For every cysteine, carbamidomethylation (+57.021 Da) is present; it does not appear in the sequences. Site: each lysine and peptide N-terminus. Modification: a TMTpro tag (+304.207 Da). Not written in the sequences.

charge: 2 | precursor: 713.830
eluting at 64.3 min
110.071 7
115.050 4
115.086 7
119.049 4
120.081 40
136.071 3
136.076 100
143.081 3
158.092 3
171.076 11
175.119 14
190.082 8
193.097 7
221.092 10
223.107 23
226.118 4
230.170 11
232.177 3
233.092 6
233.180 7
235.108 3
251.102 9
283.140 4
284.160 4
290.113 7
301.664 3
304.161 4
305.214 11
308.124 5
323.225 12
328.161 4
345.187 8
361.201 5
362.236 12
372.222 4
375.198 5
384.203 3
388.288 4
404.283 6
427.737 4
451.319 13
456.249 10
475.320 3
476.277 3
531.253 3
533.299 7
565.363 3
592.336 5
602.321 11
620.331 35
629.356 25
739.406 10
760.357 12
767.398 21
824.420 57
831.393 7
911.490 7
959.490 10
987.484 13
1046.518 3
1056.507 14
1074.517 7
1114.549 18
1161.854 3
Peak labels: 115.050 [y2-H2O], 120.081 [imm(F)], 136.076 [imm(Y)], 190.082 [y3], 193.097 [int GY-CO], 221.092 [int GY], 223.107 [int YS-CO], 233.092 [int YS-H2O], 235.108 [int SF], 251.102 [int YS], 290.113 [int GYS-H2O], 305.214 [intact tag], 308.124 [int GYS], 362.236 [b1], 476.277 [b3], 533.299 [b4], 592.336 [a5], 602.321 [b5-H2O], 620.331 [b5], 739.406 [a6], 767.398 [b6], 824.420 [b7], 959.490 [a8], 987.484 [b8], 1046.518 [a9], 1056.507 [b9-H2O], 1074.517 [b9]
Putative IDs:
1. GGGGSFGYSYGGG | 0.99
Modifications: only the fixed ones | Chemical formula: C57[13C]7H88N14[15N]2O21 | Theoretical neutral mass: 1425.6485 Da | Share of listed intensity explained: 64% | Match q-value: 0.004 | Protein match: Keratin, type I cytoskeletal 9 (KRT9, P35527) | Taxon: Homo sapiens | Precursor neutral mass: 1425.645 Da | Specificity: one end was not made by the enzyme | Order taken from the database: none

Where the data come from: The sample was prepared from Homo sapiens. The digesting enzyme was trypsin. MS/MS on Orbitrap Exploris 480, fragmentation by HCD.